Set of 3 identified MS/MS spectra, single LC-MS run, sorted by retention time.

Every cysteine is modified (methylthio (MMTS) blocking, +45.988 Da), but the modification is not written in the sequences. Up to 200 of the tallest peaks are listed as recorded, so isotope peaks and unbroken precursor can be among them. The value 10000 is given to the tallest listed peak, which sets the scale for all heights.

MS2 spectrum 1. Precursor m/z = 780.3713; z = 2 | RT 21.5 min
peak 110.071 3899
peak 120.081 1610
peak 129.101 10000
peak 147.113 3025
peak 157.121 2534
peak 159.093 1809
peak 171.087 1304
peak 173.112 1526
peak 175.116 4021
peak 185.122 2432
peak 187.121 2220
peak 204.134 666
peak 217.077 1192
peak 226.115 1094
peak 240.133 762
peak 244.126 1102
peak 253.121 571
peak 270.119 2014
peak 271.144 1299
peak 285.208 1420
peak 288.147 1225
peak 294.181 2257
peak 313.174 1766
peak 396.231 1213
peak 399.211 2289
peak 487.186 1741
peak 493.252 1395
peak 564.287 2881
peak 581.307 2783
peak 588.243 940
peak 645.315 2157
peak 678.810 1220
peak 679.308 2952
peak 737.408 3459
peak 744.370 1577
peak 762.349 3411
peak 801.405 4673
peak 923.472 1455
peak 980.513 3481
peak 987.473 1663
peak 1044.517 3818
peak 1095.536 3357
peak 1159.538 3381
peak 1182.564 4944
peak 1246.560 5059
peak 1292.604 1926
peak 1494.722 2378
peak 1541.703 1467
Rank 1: LAQSN[+0.9840]GWGVM[+15.9949]VSHR as its M+1 isotope, probability 85% / LAQ[+0.9840]SN[+0.9840]GWGVM[+15.9949]VSHR, probability 5%
Deamidation and a 13C precursor both add about 1 Da.
Formula: C66H103N21O21S
Measured neutral mass: 1558.728 Da (M+1 peak)
Identified fragments (best match): 110.071 is imm(H), 159.093 is imm(W), 175.116 is y(1), 399.211 is y(3), 645.315 is y(5), 678.810 is y(12)-18^2, 679.308 is y(12)-17^2, 737.408 is y(7)-64, 744.370 is y(6), 801.405 is y(7), 980.513 is y(9)-64, 987.473 is y(8), 1044.517 is y(9), 1095.536 is y(10)-64, 1159.538 is y(10), 1182.564 is y(11)-64, 1246.560 is y(11)

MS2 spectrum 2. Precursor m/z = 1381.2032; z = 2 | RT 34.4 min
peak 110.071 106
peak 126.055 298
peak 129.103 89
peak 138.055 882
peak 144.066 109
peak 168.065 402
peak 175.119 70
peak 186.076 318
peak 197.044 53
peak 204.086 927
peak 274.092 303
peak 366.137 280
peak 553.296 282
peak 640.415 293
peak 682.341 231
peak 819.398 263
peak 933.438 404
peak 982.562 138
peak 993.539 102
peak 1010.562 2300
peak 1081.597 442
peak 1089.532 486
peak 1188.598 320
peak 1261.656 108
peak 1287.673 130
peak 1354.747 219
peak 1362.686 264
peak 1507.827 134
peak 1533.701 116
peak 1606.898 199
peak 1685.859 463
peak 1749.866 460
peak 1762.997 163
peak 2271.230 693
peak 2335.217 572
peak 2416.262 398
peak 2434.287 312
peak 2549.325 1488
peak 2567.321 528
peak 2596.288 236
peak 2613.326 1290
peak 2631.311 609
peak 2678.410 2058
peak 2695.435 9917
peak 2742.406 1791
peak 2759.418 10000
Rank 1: RVIISAPSADAPM[+15.9949]FVVGVNHEKYDK as its M+2 isotope, probability 95%
Formula: C123H195N33O37S
Measured neutral mass: 2760.392 Da (M+2 peak)
Identified fragments: 110.071 is imm(H), 129.103 is y(1)-18, 553.296 is y(4), 640.415 is b(6), 682.341 is y(5), 819.398 is y(6), 933.438 is y(7), 982.562 is a(10), 993.539 is b(10)-17, 1010.562 is b(10), 1081.597 is b(11), 1089.532 is y(9), 1188.598 is y(10), 1287.673 is y(11), 1507.827 is b(15)-64, 1606.898 is b(16)-64, 1685.859 is y(15)-64, 1749.866 is y(15), 2271.230 is b(22)-64, 2335.217 is b(22), 2434.287 is b(23)-64, 2549.325 is b(24)-64, 2596.288 is b(24)-17, 2613.326 is b(24), 2759.418 is precursor

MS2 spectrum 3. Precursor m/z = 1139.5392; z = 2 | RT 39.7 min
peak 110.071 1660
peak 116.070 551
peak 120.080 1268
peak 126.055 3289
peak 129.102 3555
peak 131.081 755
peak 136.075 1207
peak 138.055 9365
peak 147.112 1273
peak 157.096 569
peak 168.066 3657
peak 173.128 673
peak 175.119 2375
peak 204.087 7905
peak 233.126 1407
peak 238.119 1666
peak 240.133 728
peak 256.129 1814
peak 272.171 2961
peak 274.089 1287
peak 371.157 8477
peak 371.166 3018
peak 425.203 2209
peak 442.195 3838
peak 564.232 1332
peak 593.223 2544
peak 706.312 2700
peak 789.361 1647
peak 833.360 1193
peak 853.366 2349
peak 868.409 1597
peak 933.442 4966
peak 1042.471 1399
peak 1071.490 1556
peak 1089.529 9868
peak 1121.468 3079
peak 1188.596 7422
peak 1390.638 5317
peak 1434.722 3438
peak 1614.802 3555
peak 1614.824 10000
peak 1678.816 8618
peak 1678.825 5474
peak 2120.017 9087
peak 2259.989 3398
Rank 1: SAPSADAPM[+15.9949]FVVGVNHEKYDK, probability 85% / SAPSADAP[+15.9949]MFVVGVNHEKYDK, probability 5%
The peaks do not settle the modification site.
Formula: C100H152N26O33S
Error: -4.3 ppm
Measured neutral mass: 2277.064 Da
Identified fragments (best match): 110.071 is imm(H), 120.080 is imm(F), 129.102 is y(1)-18, 131.081 is a(2), 136.075 is imm(Y), 147.112 is y(1), 238.119 is b(3)-18, 256.129 is b(3), 371.157 is int PSAD, 425.203 is y(3), 442.195 is int PSADA, 933.442 is y(7), 1089.529 is y(9), 1188.596 is y(10), 1434.722 is y(12), 1614.824 is y(14)-64, 1678.825 is y(14), 2120.017 is y(19)

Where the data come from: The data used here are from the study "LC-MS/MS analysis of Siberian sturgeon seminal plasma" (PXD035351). The origin of the sample is Acipenser baerii. Conditions of this sample: material: seminal plasma; treatment: LH-RH injection. Protease used: trypsin. Mass spectrometer: Orbitrap Exploris 480.